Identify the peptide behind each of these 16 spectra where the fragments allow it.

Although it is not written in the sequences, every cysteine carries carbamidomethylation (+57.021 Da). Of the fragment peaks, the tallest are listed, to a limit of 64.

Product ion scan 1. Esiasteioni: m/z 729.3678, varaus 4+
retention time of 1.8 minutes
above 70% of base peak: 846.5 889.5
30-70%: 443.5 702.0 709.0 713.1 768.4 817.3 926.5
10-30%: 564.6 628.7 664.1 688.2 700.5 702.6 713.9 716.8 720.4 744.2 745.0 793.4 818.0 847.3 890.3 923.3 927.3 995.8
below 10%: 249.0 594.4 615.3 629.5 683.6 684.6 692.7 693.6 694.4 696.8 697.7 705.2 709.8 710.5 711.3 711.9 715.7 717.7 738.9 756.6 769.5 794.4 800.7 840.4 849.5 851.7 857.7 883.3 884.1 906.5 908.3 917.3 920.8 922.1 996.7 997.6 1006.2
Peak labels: 443.5 y(8)^2 | 564.6 y(10)^2 | 857.7 y(15)^2 | 922.1 y(16)^2 | 995.8 y(17)^2 | 664.1 y(17)^3 | 702.0 y(18)^3 | 768.4 y(20)^3 | 817.3 y(21)^3 | 846.5 y(22)^3 | 889.5 y(23)^3 | 249.0 b(2) | 709.0 b(12)^2 | 906.5 b(8)-18 | 1006.2 b(17)-18^2 | 793.4 b(7)-18 or y(14)^2
Match: M(ox)TESFAQLFEESLKEIETRPGSIVR as its M+1 isotope 50%; or M(ox)TESFAQ(deam)LFEESLKEIETRPGSIVR 35%

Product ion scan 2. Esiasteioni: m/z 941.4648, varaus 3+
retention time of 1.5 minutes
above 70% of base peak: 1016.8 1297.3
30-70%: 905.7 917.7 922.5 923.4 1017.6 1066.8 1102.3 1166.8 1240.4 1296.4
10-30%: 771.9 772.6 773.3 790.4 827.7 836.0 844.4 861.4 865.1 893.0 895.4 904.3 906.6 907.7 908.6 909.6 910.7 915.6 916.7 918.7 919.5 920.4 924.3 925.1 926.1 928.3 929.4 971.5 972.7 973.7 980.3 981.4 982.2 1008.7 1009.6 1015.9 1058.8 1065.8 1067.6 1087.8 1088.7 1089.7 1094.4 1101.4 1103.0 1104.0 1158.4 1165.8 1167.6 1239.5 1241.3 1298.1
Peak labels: 836.0 y(14)^2 | 917.7 y(15)^2 | 1016.8 y(17)^2 | 1066.8 y(18)^2 | 1102.3 y(19)^2 | 1166.8 y(20)^2 | 1240.4 y(21)^2 | 1297.3 y(22)^2 | 790.4 b(7) | 861.4 b(8) | 771.9 y(13)^2 or b(13)^2
Match: TQNFEAVAQYQFDFGLRP(ox)SIAYLK 35%

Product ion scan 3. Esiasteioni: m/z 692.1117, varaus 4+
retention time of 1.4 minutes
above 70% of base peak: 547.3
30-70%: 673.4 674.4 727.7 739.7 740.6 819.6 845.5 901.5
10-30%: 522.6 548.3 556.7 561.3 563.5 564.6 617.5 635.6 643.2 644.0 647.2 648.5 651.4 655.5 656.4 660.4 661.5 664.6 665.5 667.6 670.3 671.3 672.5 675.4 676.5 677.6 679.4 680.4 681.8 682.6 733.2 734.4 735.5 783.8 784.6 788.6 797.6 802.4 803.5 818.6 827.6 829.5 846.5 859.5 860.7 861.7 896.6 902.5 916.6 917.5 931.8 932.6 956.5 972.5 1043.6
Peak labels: 547.3 y(5) | 660.4 y(6) | 845.5 y(8) | 561.3 b(6) | 802.4 b(8) | 901.5 b(9) | 972.5 b(10) | 1043.6 b(11) | 727.7 b(15)^2 | 819.6 b(17)^2 | 916.6 y(9) or b(19)-18^2 | 548.3 y(5) 13C | 846.5 y(8) 13C | 902.5 b(9) 13C
Match: FAGDLGQLVAAQNPALAP(ox)VAGQIPSDTK 35%; or FAGDLGQLVAAQNP(ox)ALAPVAGQIPSDTK 30%
The doubt is over which residue is modified.

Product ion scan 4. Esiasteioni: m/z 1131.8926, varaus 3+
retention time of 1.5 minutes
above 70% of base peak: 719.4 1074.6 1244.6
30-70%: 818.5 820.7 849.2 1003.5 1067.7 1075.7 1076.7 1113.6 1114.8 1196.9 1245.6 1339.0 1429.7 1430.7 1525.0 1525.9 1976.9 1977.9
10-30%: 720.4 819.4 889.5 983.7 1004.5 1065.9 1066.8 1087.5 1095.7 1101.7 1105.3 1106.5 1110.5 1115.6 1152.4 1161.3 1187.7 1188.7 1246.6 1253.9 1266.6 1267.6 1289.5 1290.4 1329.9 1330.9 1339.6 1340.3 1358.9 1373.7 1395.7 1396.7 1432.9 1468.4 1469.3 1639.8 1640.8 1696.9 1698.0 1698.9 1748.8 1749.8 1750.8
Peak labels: no ion series assigned
Match: no peptide assigned

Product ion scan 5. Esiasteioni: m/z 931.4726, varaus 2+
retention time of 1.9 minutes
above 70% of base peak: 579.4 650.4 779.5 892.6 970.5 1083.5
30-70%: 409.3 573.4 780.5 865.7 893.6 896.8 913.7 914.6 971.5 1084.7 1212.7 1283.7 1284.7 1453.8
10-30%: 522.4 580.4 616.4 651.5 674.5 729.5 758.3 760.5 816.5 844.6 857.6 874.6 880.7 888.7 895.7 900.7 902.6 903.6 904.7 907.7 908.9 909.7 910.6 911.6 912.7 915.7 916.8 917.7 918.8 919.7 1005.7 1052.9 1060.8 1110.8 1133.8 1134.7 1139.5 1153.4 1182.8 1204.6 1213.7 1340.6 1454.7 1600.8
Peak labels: 409.3 y(3) | 522.4 y(4) | 579.4 y(5) | 650.4 y(6) | 779.5 y(7) | 892.6 y(8) | 1005.7 y(9) | 1133.8 y(10) | 616.4 b(5) | 729.5 b(6) | 970.5 b(8) | 1083.5 b(9) | 1212.7 b(10) | 1283.7 b(11) | 1340.6 b(12) | 1453.8 b(13) | 1600.8 b(14) | 874.6 y(8)-18 | 580.4 y(5) 13C | 651.5 y(6) 13C | 780.5 y(7) 13C | 893.6 y(8) 13C | 971.5 b(8) 13C | 1084.7 b(9) 13C | 1134.7 y(10) 13C | 1213.7 b(10) 13C | 1284.7 b(11) 13C | 1454.7 b(13) 13C
Match: (ac)-DLSEELQILEAGLFSR 90%

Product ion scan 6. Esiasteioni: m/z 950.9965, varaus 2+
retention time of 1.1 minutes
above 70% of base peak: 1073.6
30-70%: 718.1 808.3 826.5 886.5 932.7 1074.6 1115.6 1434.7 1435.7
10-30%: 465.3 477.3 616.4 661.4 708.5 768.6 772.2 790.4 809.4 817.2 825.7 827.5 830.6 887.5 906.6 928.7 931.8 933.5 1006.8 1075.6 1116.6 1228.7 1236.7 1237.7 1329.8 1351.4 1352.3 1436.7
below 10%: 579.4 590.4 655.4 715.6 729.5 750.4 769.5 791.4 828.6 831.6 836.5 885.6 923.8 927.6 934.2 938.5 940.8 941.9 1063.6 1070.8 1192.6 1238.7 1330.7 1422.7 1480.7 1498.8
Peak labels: 616.4 y(5) | 729.5 y(6) | 830.6 y(7) | 1115.6 y(10) | 1228.7 y(11) | 1329.8 y(12) | 886.5 y(16)^2 | 1498.8 b(14) | 927.6 y(8)-18 | 655.4 b(6)-18 | 826.5 b(8)-17 | 938.5 b(9)-18 | 1480.7 b(14)-18 | 941.9 precursor-18^2 | 827.5 b(8)-17 13C | 831.6 y(7) 13C | 1116.6 y(10) 13C | 1330.7 y(12) 13C
Match: Q(deam)INSQTLGLDTLNVQQK 50%; or QIN(deam)SQTLGLDTLNVQQK 25%; or QINSQ(deam)TLGLDTLNVQQK 20%
The doubt is over which residue is modified.

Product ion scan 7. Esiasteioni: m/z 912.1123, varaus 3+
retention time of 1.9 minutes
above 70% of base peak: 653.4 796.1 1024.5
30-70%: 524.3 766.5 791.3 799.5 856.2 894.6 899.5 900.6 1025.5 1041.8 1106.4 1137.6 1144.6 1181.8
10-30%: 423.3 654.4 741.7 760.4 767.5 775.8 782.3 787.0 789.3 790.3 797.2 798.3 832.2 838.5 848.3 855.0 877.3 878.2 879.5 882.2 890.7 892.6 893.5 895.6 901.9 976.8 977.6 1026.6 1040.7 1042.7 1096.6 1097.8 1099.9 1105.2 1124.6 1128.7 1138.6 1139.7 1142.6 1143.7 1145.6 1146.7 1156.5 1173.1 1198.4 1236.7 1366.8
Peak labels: no ion series assigned
Match: none found

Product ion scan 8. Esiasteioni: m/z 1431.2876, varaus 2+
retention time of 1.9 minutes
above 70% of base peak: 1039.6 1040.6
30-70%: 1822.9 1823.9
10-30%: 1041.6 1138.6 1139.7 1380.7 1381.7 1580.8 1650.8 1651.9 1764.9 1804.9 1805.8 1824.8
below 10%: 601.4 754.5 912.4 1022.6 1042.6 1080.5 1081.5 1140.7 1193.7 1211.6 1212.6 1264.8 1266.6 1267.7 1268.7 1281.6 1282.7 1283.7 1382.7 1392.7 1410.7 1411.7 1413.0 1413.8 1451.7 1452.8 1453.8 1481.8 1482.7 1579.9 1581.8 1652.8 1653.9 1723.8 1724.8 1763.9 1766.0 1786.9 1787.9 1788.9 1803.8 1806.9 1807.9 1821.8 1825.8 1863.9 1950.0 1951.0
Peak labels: 601.4 y(5) | 1039.6 y(9) | 1138.6 y(10) | 1266.6 y(11) | 1380.7 y(12) | 1451.7 y(13) | 1579.9 y(14) | 1650.8 y(15) | 1763.9 y(16) | 1950.0 y(18) | 754.5 b(7) | 912.4 b(9) | 1211.6 b(12) | 1282.7 b(13) | 1410.7 b(14) | 1481.8 b(15) | 1723.8 b(17) | 1822.9 b(18) | 1080.5 b(11)-18 | 1193.7 b(12)-18 | 1392.7 b(14)-18 | 1804.9 b(18)-18 | 1040.6 y(9) 13C | 1139.7 y(10) 13C | 1212.6 b(12) 13C | 1283.7 b(13) 13C | 1381.7 y(12) 13C | 1411.7 b(14) 13C | 1452.8 y(13) 13C | 1482.7 b(15) 13C | 1651.9 y(15) 13C | 1724.8 b(17) 13C | 1823.9 b(18) 13C | 1951.0 y(18) 13C
Match: AQILQ(deam)QAGTSVLAQANQVPQNVLSLLR 35%; or AQILQQ(deam)AGTSVLAQANQVPQNVLSLLR 30%; or AQ(deam)ILQQAGTSVLAQANQVPQNVLSLLR 25%
The doubt is over which residue is modified.

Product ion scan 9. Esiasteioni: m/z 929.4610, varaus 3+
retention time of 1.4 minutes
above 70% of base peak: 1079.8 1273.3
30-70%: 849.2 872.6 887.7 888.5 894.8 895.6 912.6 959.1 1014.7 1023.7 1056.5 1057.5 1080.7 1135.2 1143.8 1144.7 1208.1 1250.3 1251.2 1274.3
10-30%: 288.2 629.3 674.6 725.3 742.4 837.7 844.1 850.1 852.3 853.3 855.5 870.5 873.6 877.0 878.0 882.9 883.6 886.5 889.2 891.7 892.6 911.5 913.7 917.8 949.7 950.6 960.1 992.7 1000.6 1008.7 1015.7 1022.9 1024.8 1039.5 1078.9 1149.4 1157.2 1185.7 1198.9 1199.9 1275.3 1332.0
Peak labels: 288.2 y(2) | 674.6 y(10)^2 | 837.7 y(13)^2 | 894.8 y(14)^2 | 959.1 y(15)^2 | 1022.9 y(16)^2 | 1079.8 y(17)^2 | 1143.8 y(18)^2 | 1208.1 y(19)^2 | 1273.3 y(20)^2 | 849.2 y(20)^3 | 629.3 b(5) | 742.4 b(6) | 870.5 b(7) | 1250.3 b(20)^2 | 725.3 b(6)-17 | 852.3 b(7)-18
Match: LQMQQLQQN(deam)NIVYFDLDKYDIR 30%; or LQMQQLQQNN(deam)IVYFDLDKYDIR 30%; or LQMQQLQQ(deam)NNIVYFDLDKYDIR 15%
The doubt is over which residue is modified.

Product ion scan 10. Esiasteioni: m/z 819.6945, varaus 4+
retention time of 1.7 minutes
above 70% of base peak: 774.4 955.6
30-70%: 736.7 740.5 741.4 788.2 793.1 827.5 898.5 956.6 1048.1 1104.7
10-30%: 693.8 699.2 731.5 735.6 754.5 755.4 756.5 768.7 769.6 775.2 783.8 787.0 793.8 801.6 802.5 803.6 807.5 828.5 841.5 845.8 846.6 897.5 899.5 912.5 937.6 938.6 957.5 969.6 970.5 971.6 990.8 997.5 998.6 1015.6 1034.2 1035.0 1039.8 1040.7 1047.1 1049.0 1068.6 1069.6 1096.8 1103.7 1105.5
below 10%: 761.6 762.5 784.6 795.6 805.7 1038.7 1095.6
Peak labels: 740.5 y(6) | 827.5 y(7) | 898.5 y(8) | 955.6 y(9) | 1068.6 y(10) | 1048.1 b(20)^2 | 1104.7 b(21)^2 | 741.4 y(6) 13C | 828.5 y(7) 13C | 956.6 y(9) 13C | 1069.6 y(10) 13C
Match: LVAQNP(ox)VSYNFHVPLADGGVLLGASPELLLR 15%; or LVAQNPVSYNFH(ox)VPLADGGVLLGASPELLLR 10%; or LVAQNPVSYNFHVP(ox)LADGGVLLGASPELLLR 10%
The doubt is over which residue is modified.

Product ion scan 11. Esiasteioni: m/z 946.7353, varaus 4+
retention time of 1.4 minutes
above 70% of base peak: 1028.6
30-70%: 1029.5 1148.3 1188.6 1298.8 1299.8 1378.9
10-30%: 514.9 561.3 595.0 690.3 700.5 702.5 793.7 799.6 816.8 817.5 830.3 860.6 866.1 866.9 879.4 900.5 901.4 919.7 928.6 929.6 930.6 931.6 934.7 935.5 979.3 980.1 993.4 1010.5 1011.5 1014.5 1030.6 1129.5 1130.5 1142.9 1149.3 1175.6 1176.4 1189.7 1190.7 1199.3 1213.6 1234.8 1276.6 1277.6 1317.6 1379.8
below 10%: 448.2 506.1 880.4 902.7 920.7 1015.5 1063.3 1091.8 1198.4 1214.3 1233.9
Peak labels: 702.5 y(6) | 931.6 y(8) | 1028.6 y(9) | 514.9 y(9)^2 | 1188.6 y(10) | 595.0 y(10)^2 | 1317.6 y(11) | 979.3 b(18)^2 | 1063.3 b(20)^2 | 1091.8 b(21)^2 | 1148.3 b(22)^2 | 1298.8 b(25)^2 | 1378.9 b(26)^2 | 830.3 y(7) or y(15)^2 | 866.1 y(16)^2 or b(25)^3 | 1029.5 y(9) 13C | 1189.7 y(10) 13C
Match: GNVINLSLGFS(fo)HPVDHQLPAGITAECPTQTEIVLK 40%; or GNVINLS(fo)LGFSHPVDHQLPAGITAECPTQTEIVLK 20%; or (fo)-GNVINLSLGFSHPVDHQLPAGITAECPTQTEIVLK 10%; or GNVINLSLGFSHPVDHQLPAGIT(fo)AECPTQTEIVLK 5%
The doubt is over which residue is modified.

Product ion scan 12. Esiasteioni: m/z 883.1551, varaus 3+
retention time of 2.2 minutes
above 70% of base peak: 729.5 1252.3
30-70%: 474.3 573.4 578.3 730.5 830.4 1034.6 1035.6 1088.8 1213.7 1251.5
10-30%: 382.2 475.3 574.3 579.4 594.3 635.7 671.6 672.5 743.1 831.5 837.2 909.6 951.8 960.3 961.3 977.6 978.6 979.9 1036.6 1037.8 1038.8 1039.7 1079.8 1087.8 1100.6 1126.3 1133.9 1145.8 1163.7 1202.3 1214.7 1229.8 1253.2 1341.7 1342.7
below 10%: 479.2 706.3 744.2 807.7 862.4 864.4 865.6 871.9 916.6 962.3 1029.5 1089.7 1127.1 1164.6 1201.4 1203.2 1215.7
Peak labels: 474.3 y(4) | 573.4 y(5) | 672.5 y(6) | 729.5 y(7) | 830.4 y(8) | 977.6 y(9) | 1133.9 y(22)^2 | 382.2 b(4) | 479.2 b(5) | 578.3 b(6) | 916.6 b(9) | 1100.6 b(11) | 1213.7 b(12) | 1341.7 b(14) | 671.6 b(14)^2 | 909.6 b(18)^2 | 960.3 b(19)^2 | 1087.8 b(22)^2 | 1251.5 b(25)^2 | 475.3 y(4) 13C | 574.3 y(5) 13C | 579.4 b(6) 13C | 730.5 y(7) 13C | 831.5 y(8) 13C | 978.6 y(9) 13C | 1214.7 b(12) 13C | 1342.7 b(14) 13C
Match: (+26)-LGANPVPLQLAIGAEEAFTGVVDLVK 85%

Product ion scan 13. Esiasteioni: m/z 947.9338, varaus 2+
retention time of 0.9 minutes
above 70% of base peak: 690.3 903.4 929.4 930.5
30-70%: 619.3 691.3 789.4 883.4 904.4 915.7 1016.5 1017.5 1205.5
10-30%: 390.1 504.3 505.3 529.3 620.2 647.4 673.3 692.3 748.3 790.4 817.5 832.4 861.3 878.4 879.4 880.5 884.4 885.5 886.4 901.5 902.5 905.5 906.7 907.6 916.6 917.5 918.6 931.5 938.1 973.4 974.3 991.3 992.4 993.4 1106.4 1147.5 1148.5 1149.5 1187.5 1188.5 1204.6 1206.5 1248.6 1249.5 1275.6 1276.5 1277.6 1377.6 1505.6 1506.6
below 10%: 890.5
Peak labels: 390.1 y(4) | 504.3 y(5) | 619.3 y(6) | 690.3 y(7) | 789.4 y(8) | 903.4 y(9) | 1016.5 y(10) | 1147.5 y(11) | 1248.6 y(12) | 1377.6 y(13) | 1506.6 y(14) | 647.4 b(5) | 748.3 b(6) | 879.4 b(7) | 992.4 b(8) | 1106.4 b(9) | 1205.5 b(10) | 1276.5 b(11) | 1505.6 b(13) | 861.3 b(7)-18 | 974.3 b(8)-18 | 1187.5 b(10)-18 | 1188.5 b(10)-17 | 904.4 y(9) 13C | 993.4 b(8) 13C | 1206.5 b(10) 13C | 1277.6 b(11) 13C
Match: M(ox)IQEQ(deam)TMLNVADNSGAR 90%

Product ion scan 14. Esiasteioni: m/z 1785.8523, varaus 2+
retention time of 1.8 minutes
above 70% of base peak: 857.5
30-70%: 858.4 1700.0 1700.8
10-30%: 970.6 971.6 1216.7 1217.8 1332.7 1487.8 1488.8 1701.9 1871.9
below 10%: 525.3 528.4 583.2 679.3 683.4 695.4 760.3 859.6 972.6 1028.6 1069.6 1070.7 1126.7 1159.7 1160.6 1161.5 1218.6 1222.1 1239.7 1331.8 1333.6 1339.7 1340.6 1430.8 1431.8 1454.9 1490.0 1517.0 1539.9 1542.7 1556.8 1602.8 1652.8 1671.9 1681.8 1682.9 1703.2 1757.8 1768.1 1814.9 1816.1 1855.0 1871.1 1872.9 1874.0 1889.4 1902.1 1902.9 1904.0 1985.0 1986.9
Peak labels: 760.3 y(7) | 857.5 y(8) | 970.6 y(9) | 1069.6 y(10) | 1216.7 y(11) | 1430.8 y(13) | 1487.8 y(14) | 1602.8 y(15) | 1700.0 y(16) | 1814.9 y(17) | 1902.1 y(18) | 1339.7 b(13) | 1454.9 b(14) | 1871.9 b(18) | 525.3 b(5)-18 | 583.2 b(6)-17 | 695.4 b(7)-18 | 1652.8 b(16)-17 | 1855.0 b(18)-17 | 1028.6 a(10) | 858.4 y(8) 13C | 971.6 y(9) 13C | 1431.8 y(13) 13C | 1488.8 y(14) 13C | 1700.8 y(16) 13C | 1816.1 y(17) 13C | 1872.9 b(18) 13C
Match: EANN(deam)LGIPVFAIVDTNSDPDGVDFVIPGNDDAIR 35%; or EAN(deam)NLGIPVFAIVDTNSDPDGVDFVIPGNDDAIR 30%; or EANNLGIPVFAIVDTN(deam)SDPDGVDFVIPGNDDAIR 5%
The doubt is over which residue is modified.

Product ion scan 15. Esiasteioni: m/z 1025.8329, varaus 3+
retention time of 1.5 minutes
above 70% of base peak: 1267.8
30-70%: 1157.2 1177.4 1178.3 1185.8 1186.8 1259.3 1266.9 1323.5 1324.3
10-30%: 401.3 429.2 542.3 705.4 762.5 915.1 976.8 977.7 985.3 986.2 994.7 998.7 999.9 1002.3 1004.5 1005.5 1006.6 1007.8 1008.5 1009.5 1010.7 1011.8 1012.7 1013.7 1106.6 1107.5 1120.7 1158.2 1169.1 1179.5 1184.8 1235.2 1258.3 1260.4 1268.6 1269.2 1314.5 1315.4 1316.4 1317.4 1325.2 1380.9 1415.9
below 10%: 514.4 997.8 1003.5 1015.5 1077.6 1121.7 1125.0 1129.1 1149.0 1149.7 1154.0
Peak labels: 985.3 y(17)^2 | 1157.2 y(21)^2 | 1185.8 y(22)^2 | 1266.9 y(23)^2 | 1323.5 y(24)^2 | 1415.9 y(26)^2 | 429.2 b(4) | 542.3 b(5) | 705.4 b(6) | 762.5 b(7) | 1106.6 b(11) | 1169.1 b(22)^2 | 1107.5 b(11) 13C
Match: FPAIIYGGSEAPIAIELDHDQVMNM(ox)QAK as its M+1 isotope 80%

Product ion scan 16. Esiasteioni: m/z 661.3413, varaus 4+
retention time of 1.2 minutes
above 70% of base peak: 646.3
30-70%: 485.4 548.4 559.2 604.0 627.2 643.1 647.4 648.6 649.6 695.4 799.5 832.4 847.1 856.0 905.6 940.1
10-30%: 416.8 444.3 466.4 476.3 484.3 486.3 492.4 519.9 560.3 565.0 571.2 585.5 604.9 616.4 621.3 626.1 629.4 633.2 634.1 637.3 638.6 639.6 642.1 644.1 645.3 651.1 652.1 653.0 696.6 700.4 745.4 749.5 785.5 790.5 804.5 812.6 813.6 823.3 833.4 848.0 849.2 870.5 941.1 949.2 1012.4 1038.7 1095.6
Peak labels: 444.3 y(4) | 559.2 y(5) | 646.3 y(6) | 745.4 y(7) | 832.4 y(8) | 466.4 y(9)^2 | 799.5 b(15)^2 | 856.0 b(16)^2 | 905.6 b(17)^2 | 949.2 b(18)^2 | 847.1 b(16)-18^2 | 560.3 y(5) 13C | 647.4 y(6) 13C | 833.4 y(8) 13C
Match: IAQFNVVSEAHNEGTIVSVSDGVIR as its M+1 isotope 90%

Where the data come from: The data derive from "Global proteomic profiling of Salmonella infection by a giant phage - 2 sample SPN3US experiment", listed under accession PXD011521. Cells pelleted and boiled in SDS buffer; SDS-PAGE with six gel slices per lane; TCEP reduction, iodoacetamide alkylation, trypsin digestion; label-free HPLC-ESI-MS/MS on an LTQ Orbitrap Velos Pro. Peptides were generated by digestion with trypsin. Spectra were acquired on LTQ Orbitrap Velos. MS2 resolution: low (0.5 m/z tolerance).